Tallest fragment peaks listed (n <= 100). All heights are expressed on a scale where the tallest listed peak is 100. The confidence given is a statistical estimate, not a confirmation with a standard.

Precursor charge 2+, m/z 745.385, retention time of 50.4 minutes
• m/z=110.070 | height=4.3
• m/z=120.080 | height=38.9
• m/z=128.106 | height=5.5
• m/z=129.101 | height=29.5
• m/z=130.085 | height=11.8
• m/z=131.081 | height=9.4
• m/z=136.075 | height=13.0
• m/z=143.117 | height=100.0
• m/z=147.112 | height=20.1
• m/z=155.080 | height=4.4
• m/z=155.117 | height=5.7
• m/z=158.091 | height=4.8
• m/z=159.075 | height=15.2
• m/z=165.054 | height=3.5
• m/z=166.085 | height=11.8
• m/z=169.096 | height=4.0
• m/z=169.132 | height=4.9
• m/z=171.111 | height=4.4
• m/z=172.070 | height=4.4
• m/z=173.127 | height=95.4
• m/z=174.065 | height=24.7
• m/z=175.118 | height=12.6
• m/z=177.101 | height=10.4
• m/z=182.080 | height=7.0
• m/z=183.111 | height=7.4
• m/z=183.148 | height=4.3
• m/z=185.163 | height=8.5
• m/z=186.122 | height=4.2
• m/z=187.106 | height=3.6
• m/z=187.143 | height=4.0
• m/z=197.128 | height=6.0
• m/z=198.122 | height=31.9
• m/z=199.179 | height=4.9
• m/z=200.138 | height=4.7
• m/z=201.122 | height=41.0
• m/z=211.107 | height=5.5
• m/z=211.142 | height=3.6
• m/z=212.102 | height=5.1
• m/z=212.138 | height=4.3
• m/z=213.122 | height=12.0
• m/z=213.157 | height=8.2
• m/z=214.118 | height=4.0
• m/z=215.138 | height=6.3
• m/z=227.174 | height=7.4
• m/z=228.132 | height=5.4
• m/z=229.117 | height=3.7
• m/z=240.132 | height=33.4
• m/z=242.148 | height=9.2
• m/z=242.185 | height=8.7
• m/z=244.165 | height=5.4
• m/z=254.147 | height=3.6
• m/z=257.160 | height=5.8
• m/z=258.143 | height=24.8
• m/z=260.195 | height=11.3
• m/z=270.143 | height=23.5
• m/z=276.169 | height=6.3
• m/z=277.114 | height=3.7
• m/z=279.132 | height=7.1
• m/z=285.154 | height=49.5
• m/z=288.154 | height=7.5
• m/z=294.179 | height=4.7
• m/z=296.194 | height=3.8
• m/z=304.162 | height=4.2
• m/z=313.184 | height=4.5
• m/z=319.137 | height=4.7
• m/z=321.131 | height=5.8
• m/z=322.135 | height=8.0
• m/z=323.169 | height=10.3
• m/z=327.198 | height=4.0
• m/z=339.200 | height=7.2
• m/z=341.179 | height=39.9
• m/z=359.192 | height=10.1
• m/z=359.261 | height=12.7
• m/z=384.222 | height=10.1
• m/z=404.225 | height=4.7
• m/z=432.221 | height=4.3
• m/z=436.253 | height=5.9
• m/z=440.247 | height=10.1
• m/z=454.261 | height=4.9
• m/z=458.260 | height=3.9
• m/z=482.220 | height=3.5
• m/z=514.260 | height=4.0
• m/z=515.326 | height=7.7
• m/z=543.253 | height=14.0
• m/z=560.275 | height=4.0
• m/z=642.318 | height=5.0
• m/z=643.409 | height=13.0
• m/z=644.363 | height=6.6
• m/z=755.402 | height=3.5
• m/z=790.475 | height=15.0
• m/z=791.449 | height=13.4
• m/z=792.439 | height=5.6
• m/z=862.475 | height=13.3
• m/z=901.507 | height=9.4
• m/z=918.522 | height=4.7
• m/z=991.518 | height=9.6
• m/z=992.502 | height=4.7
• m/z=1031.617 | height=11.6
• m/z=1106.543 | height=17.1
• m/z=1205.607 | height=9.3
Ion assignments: 143.12 [a1]; 285.15 [b2]; 120.08 [Imm-F]; 1106.54 [y9]; 862.48 [y7]; 175.12 [y1]; 384.22 [b3]; 991.52 [y8]; 1205.61 [y10]; 515.33 [y4]; 644.36 [y5]; 257.16 [a2]; 158.09 [y1-NH3]; 171.11 [b1]; 482.22 [b4-NH3]
Rank 1: [Carbamidomethyl]-LNVDEAFEQLVR 85%
Chemical formula: C65H104N18O22 | Calculated monoisotopic mass: 1488.7573 Da | Cleavages seen: 8 of 11 | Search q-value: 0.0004 | Precursor neutral mass: 1488.755 Da

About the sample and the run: Digested with trypsin. The technique used to fragment the peptides was HCD.